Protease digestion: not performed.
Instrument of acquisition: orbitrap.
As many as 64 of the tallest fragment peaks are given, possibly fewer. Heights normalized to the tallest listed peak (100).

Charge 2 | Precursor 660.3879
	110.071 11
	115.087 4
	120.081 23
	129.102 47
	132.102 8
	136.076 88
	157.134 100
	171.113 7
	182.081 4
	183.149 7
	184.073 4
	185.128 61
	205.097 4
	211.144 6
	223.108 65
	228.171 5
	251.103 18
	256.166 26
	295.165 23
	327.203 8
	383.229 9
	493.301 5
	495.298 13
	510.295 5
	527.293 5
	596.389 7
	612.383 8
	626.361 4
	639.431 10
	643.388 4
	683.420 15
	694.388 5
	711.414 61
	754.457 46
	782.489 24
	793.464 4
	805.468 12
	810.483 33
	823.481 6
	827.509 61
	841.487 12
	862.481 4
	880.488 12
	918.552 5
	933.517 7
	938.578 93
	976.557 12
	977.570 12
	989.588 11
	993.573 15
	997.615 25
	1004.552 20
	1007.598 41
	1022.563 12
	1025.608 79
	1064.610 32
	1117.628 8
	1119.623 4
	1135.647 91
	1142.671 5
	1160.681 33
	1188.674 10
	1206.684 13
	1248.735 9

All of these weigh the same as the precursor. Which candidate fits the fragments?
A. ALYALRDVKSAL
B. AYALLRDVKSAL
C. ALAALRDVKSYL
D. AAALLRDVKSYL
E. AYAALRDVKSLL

Candidate C, ALAALRDVKSYL. Matched ions (b and y): 6 for A, 4 for B, 17 for C, 13 for D and 3 for E.

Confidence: secure
Ions assigned:
157.134  a2
938.578  b9
1135.647  y10
136.076  imm(Y)
1025.608  b10
223.108  internal SY-CO
185.128  b2
711.414  b7
1007.598  b10-H2O
810.483  b8
1160.681  a11
1064.610  y9
256.166  b3
997.615  a10
782.489  a8
295.165  y2
251.103  internal SY
683.420  a7
993.573  y8
880.488  y7
1188.674  b11
1248.735  y11
132.102  y1
1117.628  y10-H2O
327.203  b4
596.389  b6
510.295  y4
228.171  a3
694.388  b7-NH3
862.481  y7-H2O
793.464  b8-NH3